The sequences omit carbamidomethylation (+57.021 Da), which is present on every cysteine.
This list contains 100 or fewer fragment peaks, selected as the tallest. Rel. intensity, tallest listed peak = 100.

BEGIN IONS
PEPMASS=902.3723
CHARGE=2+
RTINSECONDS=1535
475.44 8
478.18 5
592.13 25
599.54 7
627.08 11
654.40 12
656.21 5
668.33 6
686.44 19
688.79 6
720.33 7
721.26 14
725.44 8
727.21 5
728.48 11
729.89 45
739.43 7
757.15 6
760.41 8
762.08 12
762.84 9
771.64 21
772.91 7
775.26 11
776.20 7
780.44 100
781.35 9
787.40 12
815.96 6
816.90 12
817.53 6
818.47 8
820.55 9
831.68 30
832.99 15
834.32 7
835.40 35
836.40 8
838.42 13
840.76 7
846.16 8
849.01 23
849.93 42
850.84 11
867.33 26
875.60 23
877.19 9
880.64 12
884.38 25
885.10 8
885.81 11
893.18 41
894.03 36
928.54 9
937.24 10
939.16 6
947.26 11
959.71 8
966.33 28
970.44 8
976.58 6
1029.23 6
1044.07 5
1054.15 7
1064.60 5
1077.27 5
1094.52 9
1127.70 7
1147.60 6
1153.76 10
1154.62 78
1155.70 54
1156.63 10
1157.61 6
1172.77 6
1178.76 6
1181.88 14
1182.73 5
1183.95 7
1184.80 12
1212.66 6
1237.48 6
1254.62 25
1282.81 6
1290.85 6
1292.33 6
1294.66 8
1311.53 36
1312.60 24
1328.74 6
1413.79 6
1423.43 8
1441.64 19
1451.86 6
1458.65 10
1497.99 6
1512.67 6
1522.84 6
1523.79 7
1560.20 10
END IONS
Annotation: 780.44 -> y13^2, 729.89 -> y12^2, 893.18 -> p-H2O^2, 1311.53 -> y11, 835.40 -> y7, 966.33 -> y8, 1254.62 -> y10, 592.13 -> y5, 1312.60 -> y11+i, 1441.64 -> b12, 721.26 -> y6, 838.42 -> b7, 1458.65 -> y12, 1094.52 -> y9, 836.40 -> y7+i, 846.16 -> y14^2, 1423.43 -> b12-H2O, 1212.66 -> b10, 1237.48 -> y10-NH3, 478.18 -> y4
Match: IMTFGCQMNENDSEK
Reliability: 0.99
Molecular formula: C72H114N20O28S3 | Mass error: +1.5 ppm | Backbone bonds with an ion: 12 of 14 | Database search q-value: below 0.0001 | Source protein: tRNA-2-methylthio-N(6)-dimethylallyladenosine synthase (miaB, A0AAC9QXN3) | Precursor neutral mass: 1802.730 Da | Order taken from the database: S13-K15

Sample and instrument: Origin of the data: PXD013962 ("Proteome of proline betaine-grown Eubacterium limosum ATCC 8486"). Taxonomy: Eubacterium limosum. Sample conditions: strain: ATCC 8486; material: cells; medium: defined medium with 50 mM proline betaine; treatment: growth substrate proline betaine. Proteins were cut into peptides with trypsin. The data come from Orbitrap Fusion. Expect fragment mass errors of up to 0.5 m/z.